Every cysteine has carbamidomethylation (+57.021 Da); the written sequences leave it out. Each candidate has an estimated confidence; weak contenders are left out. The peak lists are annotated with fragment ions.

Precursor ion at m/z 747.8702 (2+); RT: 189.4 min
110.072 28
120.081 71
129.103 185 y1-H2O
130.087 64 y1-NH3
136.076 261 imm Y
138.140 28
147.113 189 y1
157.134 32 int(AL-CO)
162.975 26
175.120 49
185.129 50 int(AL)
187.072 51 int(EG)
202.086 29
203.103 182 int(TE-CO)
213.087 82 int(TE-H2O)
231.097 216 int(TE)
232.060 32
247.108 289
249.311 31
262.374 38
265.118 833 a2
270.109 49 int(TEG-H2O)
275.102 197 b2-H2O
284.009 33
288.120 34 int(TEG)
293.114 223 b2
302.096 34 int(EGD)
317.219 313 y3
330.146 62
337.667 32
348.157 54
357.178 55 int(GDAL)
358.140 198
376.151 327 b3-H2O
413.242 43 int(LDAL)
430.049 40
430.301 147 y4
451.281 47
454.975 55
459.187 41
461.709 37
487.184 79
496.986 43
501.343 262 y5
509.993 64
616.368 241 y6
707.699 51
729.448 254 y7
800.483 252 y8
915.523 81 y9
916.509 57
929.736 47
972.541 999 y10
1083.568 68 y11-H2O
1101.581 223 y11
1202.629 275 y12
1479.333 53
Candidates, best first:
* EYTEGDALDALGLK, 99%
Theoretical neutral mass: 1493.7250 Da
Bond coverage: 11 of 13
Source protein: DNA-directed RNA polymerases I, II, and III subunit RPABC5 (POLR2L, P62875)
Species: Homo sapiens
Neutral mass: 1493.726 Da

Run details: This sample is of Homo sapiens origin. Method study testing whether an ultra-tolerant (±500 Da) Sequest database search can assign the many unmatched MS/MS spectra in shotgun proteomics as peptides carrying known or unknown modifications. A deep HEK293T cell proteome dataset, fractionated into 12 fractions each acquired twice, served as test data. Fragmented using HCD.